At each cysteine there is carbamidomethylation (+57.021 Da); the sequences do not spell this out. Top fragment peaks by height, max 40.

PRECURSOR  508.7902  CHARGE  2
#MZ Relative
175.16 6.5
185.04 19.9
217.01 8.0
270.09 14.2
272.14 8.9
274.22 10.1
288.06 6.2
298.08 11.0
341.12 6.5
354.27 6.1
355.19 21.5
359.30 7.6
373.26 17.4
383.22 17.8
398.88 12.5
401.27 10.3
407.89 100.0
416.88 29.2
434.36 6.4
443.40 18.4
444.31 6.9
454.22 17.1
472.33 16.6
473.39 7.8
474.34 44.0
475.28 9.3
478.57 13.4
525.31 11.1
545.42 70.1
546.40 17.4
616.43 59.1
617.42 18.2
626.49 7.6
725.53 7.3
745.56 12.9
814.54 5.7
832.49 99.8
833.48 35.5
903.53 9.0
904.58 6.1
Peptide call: IASEAATVVR (99%)
Modified residues: none; Monoisotopic mass: 1015.5662 Da; Error: -0.4 ppm; Matched intensity: 86%; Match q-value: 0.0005; Order taken from the database: T7-V8
Ion assignments: 407.89 y(8)-18^2 | 832.49 y(8) | 545.42 y(5) | 616.43 y(6) | 474.34 y(4) | 833.48 y(8) 13C | 416.88 y(8)^2 | 355.19 y(3)-18 | 185.04 b(2) | 443.40 y(9)-18^2 | 617.42 y(6) 13C | 383.22 b(4)-18 | 546.40 y(5) 13C | 373.26 y(3) or a(4) | 454.22 b(5)-18 | 472.33 b(5) | 745.56 y(7) | 525.31 b(6)-18 | 401.27 b(4) | 274.22 y(2) | 475.28 y(4) 13C | 903.53 y(9) | 272.14 b(3) | 626.49 b(7)-18 | 725.53 b(8)-18 | 175.16 y(1) | 904.58 y(9) 13C

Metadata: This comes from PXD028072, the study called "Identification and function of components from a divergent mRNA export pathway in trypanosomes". Derived from Trypanosoma cruzi Dm28c. Affinity-purified proteins were run into 4–12% NuPAGE gel, silver-stained, excised and digested in-gel with trypsin; peptides were analysed by nano LC-MS/MS on C18 with an Orbitrap (data-dependent CID). Sample conditions: strain: Dm28c; treatment: pull-down bait TceIF4AIII. Digest: trypsin. Instrument used: LTQ Orbitrap XL ETD. Fragment tolerance: 0.5 m/z.